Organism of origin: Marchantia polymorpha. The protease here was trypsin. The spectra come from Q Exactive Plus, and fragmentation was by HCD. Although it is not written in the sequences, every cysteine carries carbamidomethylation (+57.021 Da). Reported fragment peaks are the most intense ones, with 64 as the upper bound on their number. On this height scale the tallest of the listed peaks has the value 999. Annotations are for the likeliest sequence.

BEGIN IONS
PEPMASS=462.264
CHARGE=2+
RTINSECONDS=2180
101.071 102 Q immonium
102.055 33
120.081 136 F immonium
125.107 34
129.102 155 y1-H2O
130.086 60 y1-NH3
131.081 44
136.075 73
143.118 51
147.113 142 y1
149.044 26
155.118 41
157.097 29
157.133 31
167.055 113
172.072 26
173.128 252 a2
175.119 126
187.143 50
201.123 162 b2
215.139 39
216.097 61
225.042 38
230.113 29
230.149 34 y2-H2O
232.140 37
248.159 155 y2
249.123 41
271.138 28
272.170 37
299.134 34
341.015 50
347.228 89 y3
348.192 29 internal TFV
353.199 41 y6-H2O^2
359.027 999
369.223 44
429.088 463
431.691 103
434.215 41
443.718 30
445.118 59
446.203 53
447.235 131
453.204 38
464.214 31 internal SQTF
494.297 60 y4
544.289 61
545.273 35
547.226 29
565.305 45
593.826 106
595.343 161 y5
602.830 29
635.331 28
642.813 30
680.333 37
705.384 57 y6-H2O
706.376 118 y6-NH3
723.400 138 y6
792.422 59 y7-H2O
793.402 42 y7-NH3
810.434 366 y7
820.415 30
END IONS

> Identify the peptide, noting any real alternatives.
LSQTFVTK (confidence 99%)

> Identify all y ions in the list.
y1, y2, y3, y4, y5, y6 and y7.

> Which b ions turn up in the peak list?
b2.